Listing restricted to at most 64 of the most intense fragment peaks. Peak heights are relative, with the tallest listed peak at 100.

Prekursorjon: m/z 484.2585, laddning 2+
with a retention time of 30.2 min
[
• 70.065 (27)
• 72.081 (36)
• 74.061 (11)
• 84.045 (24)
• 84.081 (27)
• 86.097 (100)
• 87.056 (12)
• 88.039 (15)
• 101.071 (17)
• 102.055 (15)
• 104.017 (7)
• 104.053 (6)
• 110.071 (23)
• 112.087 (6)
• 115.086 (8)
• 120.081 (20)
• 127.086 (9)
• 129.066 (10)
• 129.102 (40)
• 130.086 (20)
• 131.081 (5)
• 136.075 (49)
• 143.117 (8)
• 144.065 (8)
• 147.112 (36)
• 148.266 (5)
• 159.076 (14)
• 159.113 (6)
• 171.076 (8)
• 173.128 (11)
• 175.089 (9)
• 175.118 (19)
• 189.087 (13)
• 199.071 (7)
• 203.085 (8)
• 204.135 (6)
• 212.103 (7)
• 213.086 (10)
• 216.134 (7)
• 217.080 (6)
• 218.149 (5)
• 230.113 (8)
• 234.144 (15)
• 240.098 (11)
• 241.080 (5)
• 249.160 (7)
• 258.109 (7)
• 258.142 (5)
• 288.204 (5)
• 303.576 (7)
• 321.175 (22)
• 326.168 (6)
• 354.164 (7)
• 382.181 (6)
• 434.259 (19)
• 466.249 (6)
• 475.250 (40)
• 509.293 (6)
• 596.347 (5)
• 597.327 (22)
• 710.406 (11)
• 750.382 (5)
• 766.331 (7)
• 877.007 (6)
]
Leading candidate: QEIYLSSK - confident
Formula: C43H70N10O15
Theoretical neutral mass: 966.5022 Da
Mass error: +0.2 ppm
Intensity explained: 54%
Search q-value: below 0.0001
Neutral mass: 966.502 Da
Peak labels: [(147.112, "y1 +K"), (234.144, "y2 +S"), (321.175, "y3 +S"), (434.259, "y4 +L"), (597.327, "y5 +Y"), (710.406, "y6 +I"), (258.109, "b2 +QE"), (129.102, "y1-H2O"), (130.086, "y1-NH3"), (216.134, "y2-H2O"), (240.098, "b2-H2O"), (241.080, "b2-NH3"), (354.164, "b3-NH3"), (101.071, "a1"), (230.113, "a2"), (475.250, "prec-H2O(2+)"), (84.045, "imm(E-H2O)"), (84.081, "imm(K-NH3)"), (86.097, "imm(L/I)"), (102.055, "imm(E)"), (136.075, "imm(Y)")]

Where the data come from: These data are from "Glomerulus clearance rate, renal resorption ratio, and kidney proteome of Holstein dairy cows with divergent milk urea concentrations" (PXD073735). Organism: Bos taurus. Sample conditions: strain: German Holstein; material: kidney cortex and medulla; medium: total mixed ration, 15% crude protein. Proteins were cut into peptides with trypsin. Spectrometer: Q Exactive HF.